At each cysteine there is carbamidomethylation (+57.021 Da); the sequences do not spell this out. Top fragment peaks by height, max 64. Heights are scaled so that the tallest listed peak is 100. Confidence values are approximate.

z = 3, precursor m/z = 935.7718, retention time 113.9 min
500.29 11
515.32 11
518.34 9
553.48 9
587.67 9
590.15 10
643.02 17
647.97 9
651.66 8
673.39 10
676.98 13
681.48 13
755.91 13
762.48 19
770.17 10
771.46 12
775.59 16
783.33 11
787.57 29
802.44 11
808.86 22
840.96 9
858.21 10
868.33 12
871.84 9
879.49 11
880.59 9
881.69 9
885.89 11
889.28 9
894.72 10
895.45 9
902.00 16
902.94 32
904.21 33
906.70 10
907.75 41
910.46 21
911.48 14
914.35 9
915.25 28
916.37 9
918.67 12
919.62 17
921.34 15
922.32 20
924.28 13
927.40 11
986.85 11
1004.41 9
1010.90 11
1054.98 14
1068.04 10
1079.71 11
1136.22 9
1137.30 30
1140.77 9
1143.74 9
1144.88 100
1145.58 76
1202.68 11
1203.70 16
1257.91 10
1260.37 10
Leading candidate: no confident match

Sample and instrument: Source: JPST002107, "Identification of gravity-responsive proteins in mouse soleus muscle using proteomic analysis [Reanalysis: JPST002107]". The sample originates from Mus musculus. Sample conditions: strain: C57BL/6J; material: soleus muscle; treatment: hypergravity. The proteins were cleaved with trypsin. Tandem mass spectra were obtained on LTQ Orbitrap Elite. Fragment m/z values are accurate only to about 0.5.